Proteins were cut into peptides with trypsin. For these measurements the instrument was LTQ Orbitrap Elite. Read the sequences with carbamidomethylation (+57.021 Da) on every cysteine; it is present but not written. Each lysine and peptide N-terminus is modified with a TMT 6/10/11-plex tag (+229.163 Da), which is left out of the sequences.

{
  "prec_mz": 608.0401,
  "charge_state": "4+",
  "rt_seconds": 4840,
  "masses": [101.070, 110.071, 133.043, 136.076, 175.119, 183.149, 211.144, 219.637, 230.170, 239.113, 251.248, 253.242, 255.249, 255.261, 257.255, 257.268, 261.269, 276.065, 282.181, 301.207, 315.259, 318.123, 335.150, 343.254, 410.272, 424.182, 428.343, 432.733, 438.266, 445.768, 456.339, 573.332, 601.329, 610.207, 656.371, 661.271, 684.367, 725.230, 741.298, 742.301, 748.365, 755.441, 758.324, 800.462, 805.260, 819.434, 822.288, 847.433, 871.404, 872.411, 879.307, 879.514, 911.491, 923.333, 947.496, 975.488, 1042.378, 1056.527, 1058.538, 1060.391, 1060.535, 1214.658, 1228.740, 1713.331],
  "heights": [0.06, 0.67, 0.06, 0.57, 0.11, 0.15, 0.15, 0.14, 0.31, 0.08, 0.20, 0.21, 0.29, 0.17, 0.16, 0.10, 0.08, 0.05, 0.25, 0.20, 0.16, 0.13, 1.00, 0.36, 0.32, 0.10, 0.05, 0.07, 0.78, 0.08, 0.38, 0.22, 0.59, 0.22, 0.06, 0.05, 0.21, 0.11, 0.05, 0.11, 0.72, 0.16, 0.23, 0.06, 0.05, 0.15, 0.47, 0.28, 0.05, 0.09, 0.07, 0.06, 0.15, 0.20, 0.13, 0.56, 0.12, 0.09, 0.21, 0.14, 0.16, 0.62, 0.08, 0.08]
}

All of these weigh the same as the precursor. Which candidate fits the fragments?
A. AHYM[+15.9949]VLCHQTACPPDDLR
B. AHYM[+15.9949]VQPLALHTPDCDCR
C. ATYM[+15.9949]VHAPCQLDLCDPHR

Answer B: AHYM[+15.9949]VQPLALHTPDCDCR.

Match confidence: secure, 99%
Fragment annotation:
| m/z | ion |
|---|---|
| 101.07 | imm Q |
| 110.07 | imm H |
| 133.04 | imm C(cam) |
| 136.08 | imm Y |
| 175.12 | y(1) |
| 183.15 | internal PL-CO |
| 211.14 | internal PL |
| 219.64 | b(2)^2 |
| 230.17 | tag ion |
| 239.11 | internal HT |
| 276.07 | internal DC |
| 282.18 | internal PLA |
| 301.21 | b(1) |
| 318.12 | y(2)-NH3 |
| 335.15 | y(2) |
| 410.27 | a(2) |
| 438.27 | b(2) |
| 573.33 | a(3) |
| 601.33 | b(3) |
| 610.21 | y(4) |
| 684.37 | b(4)-CH4SO |
| 725.23 | y(5) |
| 748.37 | b(4) |
| 805.26 | y(6)-NH3 |
| 819.43 | a(5) |
| 822.29 | y(6) |
| 847.43 | b(5) |
| 911.49 | b(6)-CH4SO |
| 923.33 | y(7) |
| 947.50 | a(6) |
| 975.49 | b(6) |
| 1042.38 | y(8)-H2O |
| 1060.39 | y(8) |
Likely also present: LLPPNDCR [z=2] - b(2) 456.34, y(5) 661.27, y(6) 758.32, y(7) 871.40, b(6) 879.51